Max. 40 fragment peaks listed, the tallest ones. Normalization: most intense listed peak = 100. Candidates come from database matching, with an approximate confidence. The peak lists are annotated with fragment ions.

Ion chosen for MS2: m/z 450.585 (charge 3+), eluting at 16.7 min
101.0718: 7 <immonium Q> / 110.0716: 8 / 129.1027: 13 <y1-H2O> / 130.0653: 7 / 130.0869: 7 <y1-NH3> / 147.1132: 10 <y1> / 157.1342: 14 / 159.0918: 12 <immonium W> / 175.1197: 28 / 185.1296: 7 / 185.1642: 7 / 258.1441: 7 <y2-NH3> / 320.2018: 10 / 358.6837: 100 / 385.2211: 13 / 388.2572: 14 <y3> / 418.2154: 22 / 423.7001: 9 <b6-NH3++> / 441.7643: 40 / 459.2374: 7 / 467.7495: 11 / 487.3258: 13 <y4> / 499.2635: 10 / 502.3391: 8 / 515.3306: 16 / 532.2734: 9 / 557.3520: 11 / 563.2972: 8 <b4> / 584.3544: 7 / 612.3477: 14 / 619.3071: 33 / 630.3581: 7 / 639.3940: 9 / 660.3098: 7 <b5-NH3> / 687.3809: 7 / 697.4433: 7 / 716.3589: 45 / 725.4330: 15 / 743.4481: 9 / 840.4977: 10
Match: RKYDNWVLQK, very likely
Explained intensity: 18%
Bond coverage: 4 of 9
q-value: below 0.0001
Measured neutral mass: 1348.733 Da
Residues the ladder does not order: R1-D4, N5-W6, L8-Q9

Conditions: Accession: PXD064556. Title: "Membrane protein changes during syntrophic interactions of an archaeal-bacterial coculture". Species in the dataset: Nitratidesulfovibrio vulgaris str. Hildenborough and Methanococcus maripaludis S2. Sample details: material: whole cells; medium: CCMA medium, anaerobic, 37 °C; time: stationary phase. For digestion, trypsin was used. MS instrument: Orbitrap Exploris 480 | fragmentation: HCD.